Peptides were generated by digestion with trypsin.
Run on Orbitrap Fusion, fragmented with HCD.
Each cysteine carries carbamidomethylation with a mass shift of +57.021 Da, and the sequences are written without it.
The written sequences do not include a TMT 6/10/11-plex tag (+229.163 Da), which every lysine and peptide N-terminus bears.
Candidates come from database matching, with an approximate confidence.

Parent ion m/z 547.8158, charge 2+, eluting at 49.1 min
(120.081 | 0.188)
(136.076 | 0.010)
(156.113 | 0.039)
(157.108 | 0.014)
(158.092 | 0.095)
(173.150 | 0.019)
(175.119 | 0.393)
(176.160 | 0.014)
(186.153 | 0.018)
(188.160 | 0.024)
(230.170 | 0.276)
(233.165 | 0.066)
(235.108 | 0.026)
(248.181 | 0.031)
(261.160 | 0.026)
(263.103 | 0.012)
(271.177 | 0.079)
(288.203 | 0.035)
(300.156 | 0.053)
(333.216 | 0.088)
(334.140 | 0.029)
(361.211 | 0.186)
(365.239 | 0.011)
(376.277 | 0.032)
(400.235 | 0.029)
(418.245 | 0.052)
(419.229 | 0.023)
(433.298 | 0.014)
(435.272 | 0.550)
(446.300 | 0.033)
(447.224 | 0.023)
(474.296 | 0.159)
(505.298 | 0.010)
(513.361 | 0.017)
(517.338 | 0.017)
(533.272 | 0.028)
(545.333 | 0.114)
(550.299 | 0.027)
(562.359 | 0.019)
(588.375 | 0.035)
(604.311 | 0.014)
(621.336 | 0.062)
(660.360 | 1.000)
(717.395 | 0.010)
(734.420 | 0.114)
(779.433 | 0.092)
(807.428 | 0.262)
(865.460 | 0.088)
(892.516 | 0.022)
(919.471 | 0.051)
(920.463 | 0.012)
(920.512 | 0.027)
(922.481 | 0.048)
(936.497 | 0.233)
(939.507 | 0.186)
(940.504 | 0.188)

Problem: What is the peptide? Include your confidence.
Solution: MLADFLR 99%

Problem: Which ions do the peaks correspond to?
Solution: 175.12 is y1 | 288.20 is y2 | 435.27 is y3 | 550.30 is y4 | 621.34 is y5 | 734.42 is y6 | 361.21 is b1 | 474.30 is b2 | 545.33 is b3 | 660.36 is b4 | 807.43 is b5 | 920.51 is b6 | 157.11 is y1-18 | 158.09 is y1-17 | 271.18 is y2-17 | 418.25 is y3-17 | 533.27 is y4-17 | 604.31 is y5-17 | 717.40 is y6-17 | 333.22 is a1 | 446.30 is a2 | 517.34 is a3 | 779.43 is a5 | 892.52 is a6 | 233.17 is int(FL-28) | 235.11 is int(DF-28) | 261.16 is int(FL) | 263.10 is int(DF) | 300.16 is int(LAD) | 334.14 is int(ADF) | 447.22 is int(LADF) | 120.08 is F immonium | 230.17 is whole tag

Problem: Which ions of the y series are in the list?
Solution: y1, y2, y3, y4, y5 and y6.